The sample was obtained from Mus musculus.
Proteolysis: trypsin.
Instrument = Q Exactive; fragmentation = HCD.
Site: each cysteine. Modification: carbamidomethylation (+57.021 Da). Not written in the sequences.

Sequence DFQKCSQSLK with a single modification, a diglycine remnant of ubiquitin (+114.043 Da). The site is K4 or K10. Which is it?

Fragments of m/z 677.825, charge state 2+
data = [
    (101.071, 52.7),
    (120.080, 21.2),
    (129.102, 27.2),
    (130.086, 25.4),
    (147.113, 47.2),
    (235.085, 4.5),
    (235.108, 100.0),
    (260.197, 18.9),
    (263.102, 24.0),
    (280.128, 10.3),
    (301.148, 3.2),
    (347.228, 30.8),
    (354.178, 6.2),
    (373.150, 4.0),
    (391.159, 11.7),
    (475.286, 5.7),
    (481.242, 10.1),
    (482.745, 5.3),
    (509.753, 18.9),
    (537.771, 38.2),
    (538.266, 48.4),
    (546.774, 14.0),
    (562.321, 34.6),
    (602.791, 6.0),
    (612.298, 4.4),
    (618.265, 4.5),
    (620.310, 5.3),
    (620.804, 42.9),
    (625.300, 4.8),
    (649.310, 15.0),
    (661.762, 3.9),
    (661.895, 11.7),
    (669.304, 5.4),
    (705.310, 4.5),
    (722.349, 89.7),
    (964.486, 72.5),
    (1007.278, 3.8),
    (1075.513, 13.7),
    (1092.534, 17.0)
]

With the modification on K4 there is a fit to y1+ at 147.113, y5+ at 562.321 and y6+ at 722.349; with it on K10 there is not. Modified at K4: DFQK[GG]CSQSLK.

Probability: 99%
Assigned peaks:
- immonium Q, 101.071
- immonium F, 120.080
- y1-H2O+, 129.102
- y1-NH3+, 130.086
- y1+, 147.113
- a2+, 235.108
- y2+, 260.197
- b2+, 263.102
- y3+, 347.228
- b3-H2O+, 373.150
- b3+, 391.159
- y4+, 475.286
- y7++, 482.745
- y8-H2O++, 537.771
- y8-NH3++, 538.266
- y8++, 546.774
- y5+, 562.321
- internal QK[GG]CS, 618.265
- y9++, 620.310
- precursor-NH3++, 669.304
- y6+, 722.349
- y7+, 964.486
- y8-NH3+, 1075.513
- y8+, 1092.534